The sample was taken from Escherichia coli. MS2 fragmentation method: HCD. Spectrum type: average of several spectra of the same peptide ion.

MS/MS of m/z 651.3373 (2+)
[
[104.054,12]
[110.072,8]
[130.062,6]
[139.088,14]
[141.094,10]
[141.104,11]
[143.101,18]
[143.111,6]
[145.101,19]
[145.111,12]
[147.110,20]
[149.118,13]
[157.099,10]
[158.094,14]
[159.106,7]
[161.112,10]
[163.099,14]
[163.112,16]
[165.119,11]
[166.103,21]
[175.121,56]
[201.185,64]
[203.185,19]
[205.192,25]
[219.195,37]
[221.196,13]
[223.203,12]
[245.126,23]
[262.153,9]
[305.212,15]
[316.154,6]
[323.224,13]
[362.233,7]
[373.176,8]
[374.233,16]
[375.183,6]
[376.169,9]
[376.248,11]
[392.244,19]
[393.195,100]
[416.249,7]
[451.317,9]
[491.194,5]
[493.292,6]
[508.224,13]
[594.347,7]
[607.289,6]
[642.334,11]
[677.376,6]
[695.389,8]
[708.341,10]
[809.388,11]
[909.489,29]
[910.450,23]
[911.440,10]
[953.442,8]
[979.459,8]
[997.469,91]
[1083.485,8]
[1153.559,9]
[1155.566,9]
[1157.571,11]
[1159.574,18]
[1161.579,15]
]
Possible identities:
1. (+304.21)-STTTVDMSR | firm
Mods: an iTRAQ 8-plex tag on the N-terminus
Molecular formula: C45[13C]7H92N15[15N]O20S
Species: Escherichia coli
Order taken from the database: none
Peak assignments: y3 = 393.195; y1 = 175.121; b6 = 909.489; y8 = 910.450; y2-NH3 = 245.126; b1 = 392.244; whole tag = 305.212; y1-NH3 = 158.094; y4 = 508.224; imm. M = 104.054; prec-H2O²⁺ = 642.334; y7 = 809.388; y8+i = 911.440; y6 = 708.341; y2 = 262.153; y3-NH3 = 376.169; b4 = 695.389; b3 = 594.347; y5 = 607.289; internal-TVD = 316.154; b2 = 493.292; b4-H2O = 677.376; y3-H2O = 375.183; y4-NH3 = 491.194